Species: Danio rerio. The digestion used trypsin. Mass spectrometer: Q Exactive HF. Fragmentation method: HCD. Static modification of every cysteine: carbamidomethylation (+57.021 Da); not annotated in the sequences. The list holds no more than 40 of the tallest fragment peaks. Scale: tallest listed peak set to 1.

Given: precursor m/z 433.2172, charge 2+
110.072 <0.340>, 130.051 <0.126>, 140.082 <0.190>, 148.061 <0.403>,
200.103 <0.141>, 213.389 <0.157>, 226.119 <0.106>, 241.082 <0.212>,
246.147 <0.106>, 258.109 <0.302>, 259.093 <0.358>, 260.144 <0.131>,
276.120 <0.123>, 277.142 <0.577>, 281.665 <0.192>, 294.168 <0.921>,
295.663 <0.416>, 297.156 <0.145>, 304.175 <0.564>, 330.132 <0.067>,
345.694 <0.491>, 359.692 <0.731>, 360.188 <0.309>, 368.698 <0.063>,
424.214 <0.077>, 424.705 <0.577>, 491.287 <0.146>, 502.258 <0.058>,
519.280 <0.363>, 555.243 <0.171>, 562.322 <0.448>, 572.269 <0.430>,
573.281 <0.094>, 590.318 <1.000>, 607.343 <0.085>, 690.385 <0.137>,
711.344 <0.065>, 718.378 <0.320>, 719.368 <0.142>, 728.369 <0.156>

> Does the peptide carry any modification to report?
No modifications to list.

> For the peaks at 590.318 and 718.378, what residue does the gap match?
Observed difference: 128.060. Matching residue: glutamine (Q). Residue mass: 128.059.

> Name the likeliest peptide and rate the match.
1. HRPGAAQE	almost certain, 99%

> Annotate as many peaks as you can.
110.07 -> imm H, 130.05 -> y1-18, 148.06 -> y1, 200.10 -> int AQ, 226.12 -> int PGA, 258.11 -> y2-18, 259.09 -> y2-17, 260.14 -> b5^2+, 276.12 -> y2, 277.14 -> b2-17, 294.17 -> b2, 295.66 -> b6^2+, 297.16 -> int PGAA, 330.13 -> y3-17, 359.69 -> b7^2+, 424.21 -> prec-18^2+, 424.71 -> prec-17^2+, 491.29 -> a5, 502.26 -> b5-17, 519.28 -> b5, 555.24 -> y6-17, 562.32 -> a6, 572.27 -> y6, 590.32 -> b6, 690.39 -> a7, 711.34 -> y7-17, 718.38 -> b7, 728.37 -> y7

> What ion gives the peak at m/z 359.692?
The signal at m/z 359.692 corresponds to b7^2+, namely the first 7 residues (HRPGAAQ), charge 2+.

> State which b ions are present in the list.
b2, b5, b6 and b7.

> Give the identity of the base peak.
m/z 590.318 is labelled b6, which refers to the first 6 residues (HRPGAA), charge 1+.